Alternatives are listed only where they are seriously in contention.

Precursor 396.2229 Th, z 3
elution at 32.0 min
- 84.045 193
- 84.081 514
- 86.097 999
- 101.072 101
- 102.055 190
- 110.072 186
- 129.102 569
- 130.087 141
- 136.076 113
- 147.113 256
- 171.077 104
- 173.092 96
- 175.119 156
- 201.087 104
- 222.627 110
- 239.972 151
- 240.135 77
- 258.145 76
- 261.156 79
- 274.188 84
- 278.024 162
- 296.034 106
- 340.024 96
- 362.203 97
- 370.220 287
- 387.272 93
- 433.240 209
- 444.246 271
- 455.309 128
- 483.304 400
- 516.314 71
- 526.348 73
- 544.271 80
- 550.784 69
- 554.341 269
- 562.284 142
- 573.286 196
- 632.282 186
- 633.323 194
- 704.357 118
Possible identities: {"RAAALAAEATNK": "99%"}
Chemical formula: C49H87N17O17; Precursor mass error: +0.2 ppm; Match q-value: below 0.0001; Source protein: Probable protein phosphatase CG10417 (CG10417, Q7K4Q5); Position in protein: 182-193; Species: Drosophila melanogaster; Observed mass: 1185.647 Da; Order not fixed by the main ion series: R1-A4
Ion assignments:
mz,ion
86.097,imm. L/I
129.102,y1-H2O
84.081,imm. K-NH3
483.304,b5
370.220,b4
554.341,b6
147.113,y1
433.240,y4
633.323,y6
84.045,imm. E-H2O
102.055,imm. E
562.284,y5
130.087,y1-NH3
455.309,a5
704.357,y7
201.087,internal AE
362.203,y3
173.092,y3-NH3^2+
544.271,y5-H2O
261.156,y2
526.348,a6

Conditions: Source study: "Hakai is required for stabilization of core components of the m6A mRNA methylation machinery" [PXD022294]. Species: Drosophila melanogaster. Experimental condition: strain: S2R+; material: cells; genotype: control knockdown (lacZ dsRNA). Digestion was done with trypsin. Instrument and fragmentation method: Q Exactive Plus, HCD.